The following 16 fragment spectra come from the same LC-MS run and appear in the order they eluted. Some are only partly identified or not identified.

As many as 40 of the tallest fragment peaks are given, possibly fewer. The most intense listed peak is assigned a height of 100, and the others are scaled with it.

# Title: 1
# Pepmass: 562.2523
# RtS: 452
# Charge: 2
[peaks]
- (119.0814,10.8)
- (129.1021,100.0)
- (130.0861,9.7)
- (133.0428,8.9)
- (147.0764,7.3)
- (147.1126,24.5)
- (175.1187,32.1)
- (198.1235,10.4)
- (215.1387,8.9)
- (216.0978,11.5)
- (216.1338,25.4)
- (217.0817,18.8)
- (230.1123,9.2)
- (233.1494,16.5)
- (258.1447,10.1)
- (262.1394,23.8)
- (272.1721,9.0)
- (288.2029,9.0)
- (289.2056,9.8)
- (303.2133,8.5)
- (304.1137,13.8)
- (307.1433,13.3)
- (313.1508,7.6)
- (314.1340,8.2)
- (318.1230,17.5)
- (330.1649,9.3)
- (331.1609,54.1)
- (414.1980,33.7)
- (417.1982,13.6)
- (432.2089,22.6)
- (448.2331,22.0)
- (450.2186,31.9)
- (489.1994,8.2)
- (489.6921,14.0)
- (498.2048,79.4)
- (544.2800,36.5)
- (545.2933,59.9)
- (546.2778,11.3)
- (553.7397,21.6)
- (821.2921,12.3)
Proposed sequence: RC(cam)EEMDRK
Certainty: 85%
Close rivals: none close
Modified residues: carbamidomethylation on C2
Monoisotopic mass: 1122.4910 Da
Bond coverage: 2 of 7
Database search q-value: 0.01
Peak assignments: 147.1126 is y1, 303.2133 is y2, 821.2921 is b6, 489.1994 is b7++, 129.1021 is y1-H2O, 130.0861 is y1-NH3, 553.7397 is prec-NH3++, 133.0428 is Imm-C(cam)

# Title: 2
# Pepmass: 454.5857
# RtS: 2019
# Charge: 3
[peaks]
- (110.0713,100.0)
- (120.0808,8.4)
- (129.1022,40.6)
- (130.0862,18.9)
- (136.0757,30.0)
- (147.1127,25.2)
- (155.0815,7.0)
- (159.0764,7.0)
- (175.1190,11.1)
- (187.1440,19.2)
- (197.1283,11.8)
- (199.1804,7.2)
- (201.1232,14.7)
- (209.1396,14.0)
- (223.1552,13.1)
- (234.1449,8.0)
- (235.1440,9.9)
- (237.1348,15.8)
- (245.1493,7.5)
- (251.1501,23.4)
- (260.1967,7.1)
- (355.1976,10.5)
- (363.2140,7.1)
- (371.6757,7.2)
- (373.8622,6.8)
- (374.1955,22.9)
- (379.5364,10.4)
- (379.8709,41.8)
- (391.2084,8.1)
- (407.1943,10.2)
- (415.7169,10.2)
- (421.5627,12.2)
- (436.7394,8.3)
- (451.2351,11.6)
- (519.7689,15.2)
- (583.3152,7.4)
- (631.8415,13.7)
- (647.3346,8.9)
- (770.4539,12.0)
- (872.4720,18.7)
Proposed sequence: VPGVHPEKEELK
Certainty: 90%
Close rivals: none close
Modified residues: none
Monoisotopic mass: 1360.7351 Da
Bond coverage: 5 of 11
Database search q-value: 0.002
Peak assignments: 147.1127 is y1, 260.1967 is y2, 872.4720 is y7, 436.7394 is y7++, 583.3152 is y10++, 631.8415 is y11++, 421.5627 is y11+++, 197.1283 is b2, 129.1022 is y1-H2O, 130.0862 is y1-NH3, 355.1976 is int(PEK), 391.2084 is int(PGVH), 110.0713 is Imm-H

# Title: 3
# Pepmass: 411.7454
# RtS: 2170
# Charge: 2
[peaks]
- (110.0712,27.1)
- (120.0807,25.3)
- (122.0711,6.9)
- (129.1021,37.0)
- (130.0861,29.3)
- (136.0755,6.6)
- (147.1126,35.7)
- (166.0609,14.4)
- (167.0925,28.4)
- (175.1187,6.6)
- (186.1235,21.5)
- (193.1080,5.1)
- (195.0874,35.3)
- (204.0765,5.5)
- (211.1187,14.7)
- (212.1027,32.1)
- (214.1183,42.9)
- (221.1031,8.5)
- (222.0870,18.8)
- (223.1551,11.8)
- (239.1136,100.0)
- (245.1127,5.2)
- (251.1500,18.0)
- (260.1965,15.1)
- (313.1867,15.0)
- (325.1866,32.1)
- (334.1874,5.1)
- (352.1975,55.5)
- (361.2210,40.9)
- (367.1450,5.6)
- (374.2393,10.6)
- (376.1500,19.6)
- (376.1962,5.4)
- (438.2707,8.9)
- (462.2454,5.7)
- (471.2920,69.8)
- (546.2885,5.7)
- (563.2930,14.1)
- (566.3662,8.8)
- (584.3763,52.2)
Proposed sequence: THLPNIK
Certainty: 99%
Close rivals: none close
Modified residues: none
Monoisotopic mass: 821.4759 Da
Bond coverage: 6 of 6
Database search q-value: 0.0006
Peak assignments: 147.1126 is y1, 260.1965 is y2, 374.2393 is y3, 471.2920 is y4, 584.3763 is y5, 361.2210 is y6++, 239.1136 is b2, 352.1975 is b3, 563.2930 is b5, 129.1021 is y1-H2O, 130.0861 is y1-NH3, 221.1031 is b2-H2O, 334.1874 is b3-H2O, 211.1187 is a2, 212.1027 is int(PN), 223.1551 is int(HL-CO), 251.1500 is int(HL), 325.1866 is int(LPN), 438.2707 is int(LPNI), 462.2454 is int(HLPN), 110.0712 is Imm-H

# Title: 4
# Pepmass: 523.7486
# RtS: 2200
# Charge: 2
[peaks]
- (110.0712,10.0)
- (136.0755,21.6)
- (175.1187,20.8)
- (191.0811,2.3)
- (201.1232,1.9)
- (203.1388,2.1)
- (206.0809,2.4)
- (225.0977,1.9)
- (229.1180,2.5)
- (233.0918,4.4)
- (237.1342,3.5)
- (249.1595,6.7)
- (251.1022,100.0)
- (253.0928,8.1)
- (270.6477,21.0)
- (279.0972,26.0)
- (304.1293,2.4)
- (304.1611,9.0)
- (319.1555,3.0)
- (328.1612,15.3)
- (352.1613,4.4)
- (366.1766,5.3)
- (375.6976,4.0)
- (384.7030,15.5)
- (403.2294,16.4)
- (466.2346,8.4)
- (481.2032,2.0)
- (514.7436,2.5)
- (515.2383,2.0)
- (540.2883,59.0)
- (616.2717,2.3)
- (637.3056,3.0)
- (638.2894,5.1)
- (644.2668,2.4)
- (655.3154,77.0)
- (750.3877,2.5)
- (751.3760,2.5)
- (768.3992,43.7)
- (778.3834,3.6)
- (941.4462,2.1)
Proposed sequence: DYIDHVER
Certainty: 99%
Close rivals: none close
Modified residues: none
Monoisotopic mass: 1045.4829 Da
Bond coverage: 7 of 7
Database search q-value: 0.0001
Peak assignments: 175.1187 is y1, 304.1611 is y2, 403.2294 is y3, 540.2883 is y4, 270.6477 is y4++, 655.3154 is y5, 328.1612 is y5++, 768.3992 is y6, 384.7030 is y6++, 466.2346 is y7++, 279.0972 is b2, 644.2668 is b5, 637.3056 is y5-H2O, 638.2894 is y5-NH3, 319.1555 is y5-H2O++, 750.3877 is y6-H2O, 751.3760 is y6-NH3, 375.6976 is y6-H2O++, 251.1022 is a2, 616.2717 is a5, 514.7436 is prec-H2O++, 515.2383 is prec-NH3++, 201.1232 is int(ID-CO), 225.0977 is int(DH-CO), 229.1180 is int(ID), 237.1342 is int(HV), 253.0928 is int(DH), 352.1613 is int(DHV), 366.1766 is int(IDH), 481.2032 is int(DHVE), 110.0712 is Imm-H, 136.0755 is Imm-Y

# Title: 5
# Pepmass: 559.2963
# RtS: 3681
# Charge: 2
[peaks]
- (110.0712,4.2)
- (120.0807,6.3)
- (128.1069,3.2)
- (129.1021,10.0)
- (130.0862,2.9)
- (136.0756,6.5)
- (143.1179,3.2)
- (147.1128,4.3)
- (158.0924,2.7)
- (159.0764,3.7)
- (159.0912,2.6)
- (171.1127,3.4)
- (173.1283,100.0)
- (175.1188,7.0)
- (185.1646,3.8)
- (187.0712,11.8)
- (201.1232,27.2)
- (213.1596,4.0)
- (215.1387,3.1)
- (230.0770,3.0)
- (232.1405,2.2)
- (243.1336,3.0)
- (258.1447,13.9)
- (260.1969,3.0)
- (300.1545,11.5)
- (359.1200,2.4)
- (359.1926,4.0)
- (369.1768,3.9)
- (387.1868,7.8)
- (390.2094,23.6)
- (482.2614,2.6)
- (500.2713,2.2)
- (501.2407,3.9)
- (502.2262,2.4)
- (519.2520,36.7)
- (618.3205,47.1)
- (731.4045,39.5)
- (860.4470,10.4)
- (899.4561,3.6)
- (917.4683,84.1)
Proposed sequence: SLGELVEGTGR
Certainty: 99%
Close rivals: none close
Modified residues: none
Monoisotopic mass: 1116.5775 Da
Bond coverage: 8 of 10
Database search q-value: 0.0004
Peak assignments: 175.1188 is y1, 232.1405 is y2, 390.2094 is y4, 519.2520 is y5, 618.3205 is y6, 731.4045 is y7, 860.4470 is y8, 917.4683 is y9, 201.1232 is b2, 258.1447 is b3, 387.1868 is b4, 500.2713 is b5, 158.0924 is y1-NH3, 501.2407 is y5-H2O, 502.2262 is y5-NH3, 899.4561 is y9-H2O, 369.1768 is b4-H2O, 482.2614 is b5-H2O, 173.1283 is a2, 359.1926 is a4, 143.1179 is int(LG-CO), 159.0764 is int(GT), 171.1127 is int(LG), 185.1646 is int(LV-CO), 187.0712 is int(GE), 213.1596 is int(LV), 215.1387 is int(EL-CO), 243.1336 is int(EL), 300.1545 is int(LGE)

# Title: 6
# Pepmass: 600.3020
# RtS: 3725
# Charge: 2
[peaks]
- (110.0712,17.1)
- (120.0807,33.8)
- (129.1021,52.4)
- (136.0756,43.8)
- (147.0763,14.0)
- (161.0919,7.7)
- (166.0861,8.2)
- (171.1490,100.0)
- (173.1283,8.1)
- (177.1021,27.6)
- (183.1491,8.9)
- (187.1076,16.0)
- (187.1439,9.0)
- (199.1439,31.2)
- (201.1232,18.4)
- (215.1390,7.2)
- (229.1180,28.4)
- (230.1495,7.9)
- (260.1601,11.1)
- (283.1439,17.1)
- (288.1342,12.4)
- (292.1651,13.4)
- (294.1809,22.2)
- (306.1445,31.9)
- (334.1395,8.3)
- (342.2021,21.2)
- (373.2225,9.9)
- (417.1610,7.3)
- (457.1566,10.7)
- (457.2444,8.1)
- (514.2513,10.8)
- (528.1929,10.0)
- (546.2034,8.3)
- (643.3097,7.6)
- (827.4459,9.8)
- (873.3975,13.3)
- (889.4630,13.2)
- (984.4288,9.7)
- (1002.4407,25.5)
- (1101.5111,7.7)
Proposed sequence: YFTLNTESPK
Certainty: 60%
Close rivals: none close
Peak assignments: 889.4630 is y8, 129.1021 is y1-H2O, 283.1439 is a2, 120.0807 is Imm-F, 136.0756 is Imm-Y

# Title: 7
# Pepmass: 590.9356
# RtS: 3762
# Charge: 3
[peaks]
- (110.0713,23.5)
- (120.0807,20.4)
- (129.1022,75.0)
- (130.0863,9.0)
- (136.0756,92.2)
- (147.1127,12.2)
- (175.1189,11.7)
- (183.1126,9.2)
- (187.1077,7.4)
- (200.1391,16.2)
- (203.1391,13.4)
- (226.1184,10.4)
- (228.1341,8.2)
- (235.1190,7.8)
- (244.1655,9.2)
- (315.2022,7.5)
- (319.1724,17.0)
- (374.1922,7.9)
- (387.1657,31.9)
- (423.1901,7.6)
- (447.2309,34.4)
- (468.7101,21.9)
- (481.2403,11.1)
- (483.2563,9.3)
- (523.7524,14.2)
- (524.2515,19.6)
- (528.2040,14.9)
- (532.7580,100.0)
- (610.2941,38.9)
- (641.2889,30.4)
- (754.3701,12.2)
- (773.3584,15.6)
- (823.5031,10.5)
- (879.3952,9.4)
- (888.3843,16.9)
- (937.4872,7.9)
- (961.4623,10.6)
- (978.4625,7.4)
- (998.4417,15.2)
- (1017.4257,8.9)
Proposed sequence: SSHSELLEDYYQSGR
Certainty: 99%
Close rivals: none close
Modified residues: none
Monoisotopic mass: 1769.7857 Da
Bond coverage: 9 of 14
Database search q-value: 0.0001
Peak assignments: 175.1189 is y1, 319.1724 is y3, 447.2309 is y4, 610.2941 is y5, 773.3584 is y6, 888.3843 is y7, 1017.4257 is y8, 528.2040 is b5, 641.2889 is b6, 754.3701 is b7, 998.4417 is b9, 110.0713 is Imm-H, 136.0756 is Imm-Y

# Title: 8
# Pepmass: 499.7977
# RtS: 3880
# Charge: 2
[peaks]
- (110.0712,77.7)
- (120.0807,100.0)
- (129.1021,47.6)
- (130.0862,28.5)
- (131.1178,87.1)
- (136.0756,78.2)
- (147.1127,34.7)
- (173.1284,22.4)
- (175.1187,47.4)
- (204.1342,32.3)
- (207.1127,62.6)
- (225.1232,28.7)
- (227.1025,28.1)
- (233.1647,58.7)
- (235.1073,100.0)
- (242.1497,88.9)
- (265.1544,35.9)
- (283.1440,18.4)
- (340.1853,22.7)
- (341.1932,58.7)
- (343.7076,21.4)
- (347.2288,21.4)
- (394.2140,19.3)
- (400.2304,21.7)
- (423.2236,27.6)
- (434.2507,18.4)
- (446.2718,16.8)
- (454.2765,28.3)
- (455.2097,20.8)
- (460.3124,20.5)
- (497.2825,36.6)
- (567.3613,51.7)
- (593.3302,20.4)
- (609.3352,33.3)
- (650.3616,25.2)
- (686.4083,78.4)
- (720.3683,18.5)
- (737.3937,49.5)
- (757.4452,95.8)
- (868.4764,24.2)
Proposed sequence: LQAPELTVK
Certainty: 99%
Close rivals: none close
Modified residues: none
Monoisotopic mass: 997.5808 Da
Bond coverage: 5 of 8
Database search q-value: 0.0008
Peak assignments: 147.1127 is y1, 347.2288 is y3, 460.3124 is y4, 686.4083 is y6, 343.7076 is y6++, 757.4452 is y7, 242.1497 is b2, 129.1021 is y1-H2O, 130.0862 is y1-NH3, 868.4764 is y8-NH3, 434.2507 is y8-H2O++, 225.1232 is b2-NH3, 340.1853 is int(PEL)

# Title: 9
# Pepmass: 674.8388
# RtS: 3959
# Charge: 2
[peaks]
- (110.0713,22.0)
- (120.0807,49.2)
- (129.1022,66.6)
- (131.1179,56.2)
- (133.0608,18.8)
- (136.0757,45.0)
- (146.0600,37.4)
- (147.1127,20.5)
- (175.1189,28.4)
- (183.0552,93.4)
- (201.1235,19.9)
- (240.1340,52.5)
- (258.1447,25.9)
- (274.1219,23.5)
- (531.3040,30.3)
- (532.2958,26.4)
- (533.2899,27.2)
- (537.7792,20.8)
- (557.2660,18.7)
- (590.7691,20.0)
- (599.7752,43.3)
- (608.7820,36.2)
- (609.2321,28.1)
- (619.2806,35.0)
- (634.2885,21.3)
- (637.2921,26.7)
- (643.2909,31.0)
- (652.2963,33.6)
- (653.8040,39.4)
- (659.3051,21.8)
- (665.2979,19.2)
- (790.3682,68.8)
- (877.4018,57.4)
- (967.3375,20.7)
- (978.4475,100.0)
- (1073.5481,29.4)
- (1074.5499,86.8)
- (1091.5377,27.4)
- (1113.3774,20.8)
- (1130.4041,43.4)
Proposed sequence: GSIITSPC(cam)VVC(cam)R
Certainty: 99%
Close rivals: none close
Modified residues: carbamidomethylation on C8 and carbamidomethylation on C11
Monoisotopic mass: 1347.6639 Da
Bond coverage: 6 of 11
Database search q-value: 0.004
Peak assignments: 175.1189 is y1, 533.2899 is y4, 790.3682 is y6, 877.4018 is y7, 978.4475 is y8, 1091.5377 is y9, 258.1447 is b3, 240.1340 is b3-H2O

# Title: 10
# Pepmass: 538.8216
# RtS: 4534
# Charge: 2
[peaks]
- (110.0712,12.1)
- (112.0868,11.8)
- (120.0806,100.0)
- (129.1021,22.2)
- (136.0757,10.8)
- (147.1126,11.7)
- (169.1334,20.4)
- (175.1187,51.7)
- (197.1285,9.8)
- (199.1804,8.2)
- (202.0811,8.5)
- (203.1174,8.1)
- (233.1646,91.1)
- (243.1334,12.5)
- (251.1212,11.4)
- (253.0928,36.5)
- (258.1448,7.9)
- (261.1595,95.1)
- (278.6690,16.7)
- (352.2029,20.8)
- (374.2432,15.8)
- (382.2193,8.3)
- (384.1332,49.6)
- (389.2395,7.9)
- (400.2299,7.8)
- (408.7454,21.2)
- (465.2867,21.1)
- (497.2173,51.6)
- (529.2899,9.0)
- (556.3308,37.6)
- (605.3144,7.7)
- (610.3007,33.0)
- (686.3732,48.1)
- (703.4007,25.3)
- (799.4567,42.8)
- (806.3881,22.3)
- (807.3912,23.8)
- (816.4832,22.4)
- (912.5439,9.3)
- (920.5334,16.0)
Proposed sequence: FLIFPQRR
Certainty: 95%
Close rivals: none close
Modified residues: none
Monoisotopic mass: 1075.6291 Da
Bond coverage: 5 of 7
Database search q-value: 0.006
Peak assignments: 175.1187 is y1, 556.3308 is y4, 278.6690 is y4++, 703.4007 is y5, 352.2029 is y5++, 816.4832 is y6, 408.7454 is y6++, 465.2867 is y7++, 261.1595 is b2, 374.2432 is b3, 686.3732 is y5-NH3, 799.4567 is y6-NH3, 400.2299 is y6-NH3++, 912.5439 is y7-NH3, 233.1646 is a2, 382.2193 is int(PQR), 529.2899 is int(FPQR), 112.0868 is Imm-R-NH3, 120.0806 is Imm-F
Probable co-eluting peptide: DHMLIPVSNSELEK, 3+, precursor 537.94. Ions: 147.1126 is y1, 253.0928 is b2, 384.1332 is b3, 389.2395 is y3, 497.2173 is b4, 605.3144 is y5, 610.3007 is b5, 806.3881 is y7

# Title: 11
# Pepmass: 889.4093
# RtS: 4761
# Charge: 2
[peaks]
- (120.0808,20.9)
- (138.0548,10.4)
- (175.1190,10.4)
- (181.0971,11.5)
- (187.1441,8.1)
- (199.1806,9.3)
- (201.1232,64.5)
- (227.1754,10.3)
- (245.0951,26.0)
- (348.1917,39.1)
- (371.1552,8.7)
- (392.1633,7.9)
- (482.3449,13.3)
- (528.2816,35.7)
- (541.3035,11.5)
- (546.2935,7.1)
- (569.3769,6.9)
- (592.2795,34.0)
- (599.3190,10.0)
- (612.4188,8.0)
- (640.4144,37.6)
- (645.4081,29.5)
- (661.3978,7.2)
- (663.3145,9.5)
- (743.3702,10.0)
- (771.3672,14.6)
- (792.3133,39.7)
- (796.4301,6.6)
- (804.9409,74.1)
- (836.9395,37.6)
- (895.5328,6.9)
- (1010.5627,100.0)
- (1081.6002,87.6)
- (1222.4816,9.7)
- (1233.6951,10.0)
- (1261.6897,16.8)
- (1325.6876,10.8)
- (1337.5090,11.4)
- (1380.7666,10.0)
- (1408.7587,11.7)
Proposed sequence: LLTLDSDEVPEAC(cam)C(cam)R
Certainty: 90%
Close rivals: none close
Modified residues: carbamidomethylation on C13 and carbamidomethylation on C14
Monoisotopic mass: 1776.8022 Da
Bond coverage: 5 of 14
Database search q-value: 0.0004
Peak assignments: 175.1190 is y1, 792.3133 is y6, 1222.4816 is y10, 1337.5090 is y11, 227.1754 is b2, 199.1806 is a2

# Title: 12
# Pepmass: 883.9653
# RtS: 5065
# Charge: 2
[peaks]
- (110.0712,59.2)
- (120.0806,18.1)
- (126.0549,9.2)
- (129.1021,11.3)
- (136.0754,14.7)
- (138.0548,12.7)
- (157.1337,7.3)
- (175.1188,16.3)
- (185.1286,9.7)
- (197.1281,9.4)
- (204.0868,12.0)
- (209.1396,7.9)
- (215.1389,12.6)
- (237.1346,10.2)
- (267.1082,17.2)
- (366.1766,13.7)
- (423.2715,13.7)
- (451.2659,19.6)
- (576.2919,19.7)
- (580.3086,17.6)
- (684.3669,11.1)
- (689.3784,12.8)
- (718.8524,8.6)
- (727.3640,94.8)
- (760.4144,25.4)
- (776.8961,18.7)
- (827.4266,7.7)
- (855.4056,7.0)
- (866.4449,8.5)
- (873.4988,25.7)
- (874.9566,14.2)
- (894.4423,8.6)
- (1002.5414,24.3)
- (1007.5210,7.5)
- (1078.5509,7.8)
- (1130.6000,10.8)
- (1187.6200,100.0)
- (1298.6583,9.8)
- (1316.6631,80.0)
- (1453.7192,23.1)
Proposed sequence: LTVHEGQELALGC(cam)LAR
Certainty: 99%
Close rivals: none close
Modified residues: carbamidomethylation on C13
Monoisotopic mass: 1765.9145 Da
Bond coverage: 12 of 15
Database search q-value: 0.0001
Peak assignments: 175.1188 is y1, 576.2919 is y5, 689.3784 is y6, 760.4144 is y7, 873.4988 is y8, 1002.5414 is y9, 1130.6000 is y10, 1187.6200 is y11, 1316.6631 is y12, 1453.7192 is y13, 727.3640 is y13++, 776.8961 is y14++, 827.4266 is y15++, 215.1389 is b2, 451.2659 is b4, 580.3086 is b5, 1007.5210 is b9, 1078.5509 is b10, 1298.6583 is y12-H2O, 718.8524 is y13-NH3++, 197.1281 is b2-H2O, 423.2715 is a4, 874.9566 is prec-H2O++, 157.1337 is int(LA-CO), 185.1286 is int(LA), 209.1396 is int(VH-CO), 237.1346 is int(VH), 267.1082 is int(HE), 366.1766 is int(VHE), 110.0712 is Imm-H

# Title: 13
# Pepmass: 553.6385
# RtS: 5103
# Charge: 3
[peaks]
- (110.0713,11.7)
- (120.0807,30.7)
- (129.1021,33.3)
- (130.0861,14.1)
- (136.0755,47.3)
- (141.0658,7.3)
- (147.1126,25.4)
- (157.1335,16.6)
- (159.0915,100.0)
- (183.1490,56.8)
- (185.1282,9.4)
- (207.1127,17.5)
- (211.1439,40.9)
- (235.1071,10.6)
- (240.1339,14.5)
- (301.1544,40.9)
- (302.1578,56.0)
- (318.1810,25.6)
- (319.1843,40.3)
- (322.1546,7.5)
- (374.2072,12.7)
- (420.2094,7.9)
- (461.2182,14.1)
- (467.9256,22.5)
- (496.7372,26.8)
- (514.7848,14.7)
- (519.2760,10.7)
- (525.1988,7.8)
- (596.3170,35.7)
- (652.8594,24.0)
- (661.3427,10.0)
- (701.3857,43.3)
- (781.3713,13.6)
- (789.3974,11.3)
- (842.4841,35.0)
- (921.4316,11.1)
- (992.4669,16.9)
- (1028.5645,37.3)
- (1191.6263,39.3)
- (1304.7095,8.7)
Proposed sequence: GSIPLYWSQRPNLK
Certainty: 90%
Close rivals: none close
Modified residues: none
Monoisotopic mass: 1657.8940 Da
Bond coverage: 6 of 13
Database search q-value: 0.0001
Peak assignments: 147.1126 is y1, 842.4841 is y7, 1028.5645 is y8, 514.7848 is y8++, 1191.6263 is y9, 596.3170 is y9++, 1304.7095 is y10, 652.8594 is y10++, 701.3857 is y11++, 467.9256 is y11+++, 129.1021 is y1-H2O, 130.0861 is y1-NH3, 240.1339 is b3-H2O, 183.1490 is int(IP-CO), 211.1439 is int(IP), 374.2072 is int(PLY), 136.0755 is Imm-Y, 159.0915 is Imm-W

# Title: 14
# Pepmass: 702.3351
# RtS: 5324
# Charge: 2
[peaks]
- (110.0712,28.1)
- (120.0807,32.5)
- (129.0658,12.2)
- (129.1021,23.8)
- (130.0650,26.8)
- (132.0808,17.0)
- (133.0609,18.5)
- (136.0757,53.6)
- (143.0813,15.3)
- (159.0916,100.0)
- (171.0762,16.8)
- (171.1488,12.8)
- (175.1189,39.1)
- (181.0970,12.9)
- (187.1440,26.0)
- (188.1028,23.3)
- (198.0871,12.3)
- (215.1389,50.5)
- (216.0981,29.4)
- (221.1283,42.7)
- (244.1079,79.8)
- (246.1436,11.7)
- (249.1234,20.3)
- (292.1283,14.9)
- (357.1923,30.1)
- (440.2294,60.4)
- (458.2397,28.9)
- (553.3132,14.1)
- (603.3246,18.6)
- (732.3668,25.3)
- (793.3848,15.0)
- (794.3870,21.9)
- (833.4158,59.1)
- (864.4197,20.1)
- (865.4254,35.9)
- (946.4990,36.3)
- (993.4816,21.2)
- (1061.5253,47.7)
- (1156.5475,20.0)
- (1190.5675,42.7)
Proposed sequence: TFYQAFEEAAAR
Certainty: 90%
Close rivals: none close
Modified residues: none
Monoisotopic mass: 1402.6517 Da
Bond coverage: 4 of 11
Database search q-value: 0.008
Peak assignments: 175.1189 is y1, 793.3848 is y7, 864.4197 is y8, 249.1234 is b2, 221.1283 is a2, 120.0807 is Imm-F, 136.0757 is Imm-Y

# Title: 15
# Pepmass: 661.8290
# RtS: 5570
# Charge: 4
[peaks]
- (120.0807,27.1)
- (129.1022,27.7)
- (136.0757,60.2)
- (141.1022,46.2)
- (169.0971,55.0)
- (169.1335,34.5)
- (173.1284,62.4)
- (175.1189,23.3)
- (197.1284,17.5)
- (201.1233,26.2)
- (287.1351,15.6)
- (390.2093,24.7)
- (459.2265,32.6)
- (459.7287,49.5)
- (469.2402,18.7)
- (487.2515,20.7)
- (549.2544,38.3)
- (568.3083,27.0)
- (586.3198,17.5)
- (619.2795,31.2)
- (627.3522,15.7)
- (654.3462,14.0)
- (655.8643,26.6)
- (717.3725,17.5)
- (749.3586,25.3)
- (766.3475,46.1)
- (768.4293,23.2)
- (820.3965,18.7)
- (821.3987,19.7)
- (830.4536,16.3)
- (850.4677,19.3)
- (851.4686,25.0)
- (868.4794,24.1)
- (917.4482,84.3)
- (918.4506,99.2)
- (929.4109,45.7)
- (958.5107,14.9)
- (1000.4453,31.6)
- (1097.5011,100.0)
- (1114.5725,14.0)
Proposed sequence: YKENPETEEDVGPVVQHIYELR
Certainty: 60%
Close rivals: none close
Peak assignments: 175.1189 is y1, 830.4536 is y6, 958.5107 is y7, 627.3522 is y10++, 655.8643 is y11++, 136.0757 is Imm-Y
Probable co-eluting peptide: TVTNAVVTVPAYFNDSQR, 3+, precursor 661.34. Ions: 201.1233 is b2, 390.2093 is y3, 487.2515 is b5, 586.3198 is b6, 619.2795 is y5, 766.3475 is y6, 929.4109 is y7, 1000.4453 is y8, 1097.5011 is y9

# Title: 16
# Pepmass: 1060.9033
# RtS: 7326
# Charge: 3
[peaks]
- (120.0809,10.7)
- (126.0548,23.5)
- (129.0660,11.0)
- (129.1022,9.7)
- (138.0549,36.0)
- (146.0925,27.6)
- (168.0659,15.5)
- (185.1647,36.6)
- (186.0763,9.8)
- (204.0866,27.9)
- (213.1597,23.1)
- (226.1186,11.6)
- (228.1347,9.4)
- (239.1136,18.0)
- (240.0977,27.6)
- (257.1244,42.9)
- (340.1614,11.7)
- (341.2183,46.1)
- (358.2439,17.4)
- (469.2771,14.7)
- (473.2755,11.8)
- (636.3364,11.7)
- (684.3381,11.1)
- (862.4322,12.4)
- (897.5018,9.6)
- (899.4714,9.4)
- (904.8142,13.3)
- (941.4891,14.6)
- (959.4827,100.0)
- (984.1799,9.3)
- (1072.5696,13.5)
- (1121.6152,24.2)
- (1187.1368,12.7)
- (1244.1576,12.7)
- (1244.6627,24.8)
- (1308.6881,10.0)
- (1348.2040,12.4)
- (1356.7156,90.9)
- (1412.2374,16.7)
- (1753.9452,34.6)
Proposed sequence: LVQQPQNMSTFINRPALGILPPENFVEK
Certainty: 90%
Close rivals: none close
Modified residues: none
Monoisotopic mass: 3179.6801 Da
Bond coverage: 11 of 27
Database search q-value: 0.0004
Peak assignments: 636.3364 is y5, 862.4322 is y7, 959.4827 is y8, 1072.5696 is y9, 897.5018 is y16++, 1121.6152 is y20++, 1187.1368 is y21++, 1244.1576 is y22++, 1356.7156 is y24++, 213.1597 is b2, 341.2183 is b3, 469.2771 is b4, 129.1022 is y1-H2O, 1348.2040 is y24-NH3++, 1412.2374 is y25-NH3++, 185.1647 is a2, 226.1186 is int(QP), 228.1347 is int(VQ), 257.1244 is int(QQ), 340.1614 is int(PQN), 684.3381 is int(PPENFV), 120.0809 is Imm-F, 1244.6627 is y22++ iso1

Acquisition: The sample is from Bos taurus. Limited proteolysis coupled to mass spectrometry (LiP-MS) was used to map structural changes in the rod cyclic nucleotide-gated channel when it binds calmodulin, directly in native bovine rod outer segment membranes. Membrane suspensions were incubated with increasing amounts of calmodulin (0-3 ug) and briefly digested with proteinase K (LiP), or mock-treated with water as trypsin-only controls, in quadruplicates. Rod outer segments in LiP buffer, calmodulin titration, 5 min proteinase K or water, boiled, deoxycholate, TCEP/iodoacetamide, trypsin/Lys-C, C18 cleanup; Easy-nLC 1200 C18 120 min gradient, Orbitrap Exploris 480, 41-window DIA; pooled DDA for library. Sample details: material: rod outer segment membranes. Cleavage enzyme: trypsin. Peptides were fragmented with HCD and the spectra were recorded on Orbitrap Exploris 480.